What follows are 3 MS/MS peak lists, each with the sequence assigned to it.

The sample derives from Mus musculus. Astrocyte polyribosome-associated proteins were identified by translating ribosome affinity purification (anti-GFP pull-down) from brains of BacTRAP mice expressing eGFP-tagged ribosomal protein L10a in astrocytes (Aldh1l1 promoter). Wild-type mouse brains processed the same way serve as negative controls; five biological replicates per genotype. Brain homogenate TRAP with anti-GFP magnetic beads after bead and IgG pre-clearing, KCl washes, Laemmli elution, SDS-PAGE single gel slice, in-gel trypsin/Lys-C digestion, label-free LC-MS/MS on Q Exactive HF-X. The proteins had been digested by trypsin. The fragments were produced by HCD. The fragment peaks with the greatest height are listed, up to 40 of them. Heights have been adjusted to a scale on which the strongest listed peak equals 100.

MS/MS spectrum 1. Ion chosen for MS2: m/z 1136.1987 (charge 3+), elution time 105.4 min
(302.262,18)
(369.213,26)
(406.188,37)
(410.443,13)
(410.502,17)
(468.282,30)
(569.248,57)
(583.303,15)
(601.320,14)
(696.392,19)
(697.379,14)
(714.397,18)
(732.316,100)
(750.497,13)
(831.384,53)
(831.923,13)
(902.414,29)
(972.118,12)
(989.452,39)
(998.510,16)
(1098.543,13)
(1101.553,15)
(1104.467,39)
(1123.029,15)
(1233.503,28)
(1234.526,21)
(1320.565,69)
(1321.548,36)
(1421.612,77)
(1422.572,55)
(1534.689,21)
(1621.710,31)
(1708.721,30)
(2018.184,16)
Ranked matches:
- ATLTVDKSSSTAYMQLSSLTSEDSAVYYC(cam)AR picked at isotope +1	very likely
Assignments: 369.213 = b4-H2O+ | 406.188 = y3+ | 468.282 = b5-H2O+ | 569.248 = y4+ | 583.303 = b6-H2O+ | 601.320 = b6+ | 732.316 = y5+ | 831.384 = y6+ | 902.414 = y7+ | 989.452 = y8+ | 1104.467 = y9+ | 1233.503 = y10+ | 1320.565 = y11+ | 1421.612 = y12+ | 1534.689 = y13+ | 1621.710 = y14+ | 1708.721 = y15+

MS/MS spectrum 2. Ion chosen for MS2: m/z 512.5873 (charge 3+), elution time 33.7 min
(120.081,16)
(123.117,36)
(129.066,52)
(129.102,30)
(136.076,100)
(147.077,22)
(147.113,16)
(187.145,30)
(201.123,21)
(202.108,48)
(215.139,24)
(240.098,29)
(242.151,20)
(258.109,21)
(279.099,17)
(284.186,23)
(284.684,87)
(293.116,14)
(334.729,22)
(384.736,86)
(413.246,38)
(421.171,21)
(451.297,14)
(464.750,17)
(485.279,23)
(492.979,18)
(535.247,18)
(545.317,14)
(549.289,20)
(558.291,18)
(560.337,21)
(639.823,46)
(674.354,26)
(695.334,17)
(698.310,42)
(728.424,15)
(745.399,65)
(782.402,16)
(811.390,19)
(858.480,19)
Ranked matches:
- (ac)-SQYEQLAEQNRK	very likely
Assignments: 129.102 = y1-H2O+ | 136.076 = imm(Y) | 147.113 = y1+ | 240.098 = b2-H2O+ | 258.109 = b2+ | 421.171 = b3+ | 545.317 = y4+ | 549.289 = y9-H2O++ | 558.291 = y9++ | 639.823 = y10++ | 674.354 = y5+ | 695.334 = b11++ | 745.399 = y6+ | 858.480 = y7+

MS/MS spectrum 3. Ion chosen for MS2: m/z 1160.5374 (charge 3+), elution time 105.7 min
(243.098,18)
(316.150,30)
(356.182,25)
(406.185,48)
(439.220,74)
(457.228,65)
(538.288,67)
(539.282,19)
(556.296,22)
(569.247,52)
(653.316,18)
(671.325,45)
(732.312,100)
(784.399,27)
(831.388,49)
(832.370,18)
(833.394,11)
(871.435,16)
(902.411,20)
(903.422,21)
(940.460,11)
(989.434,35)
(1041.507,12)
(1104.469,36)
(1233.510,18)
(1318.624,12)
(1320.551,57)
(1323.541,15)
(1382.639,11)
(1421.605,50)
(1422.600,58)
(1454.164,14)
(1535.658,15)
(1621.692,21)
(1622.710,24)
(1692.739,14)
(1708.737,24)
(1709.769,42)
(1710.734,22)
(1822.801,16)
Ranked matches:
- ATMTVDKSSSTAYMELARLTSEDSAVYYC(cam)AR picked at isotope +2	very likely
Assignments: 316.150 = internal TVD | 406.185 = y3+ | 569.247 = y4+ | 732.312 = y5+ | 831.388 = y6+ | 902.411 = y7+ | 903.422 = b9-H2O+ | 989.434 = y8+ | 1104.469 = y9+ | 1233.510 = y10+ | 1320.551 = y11+ | 1421.605 = y12+ | 1422.600 = y12+ 13C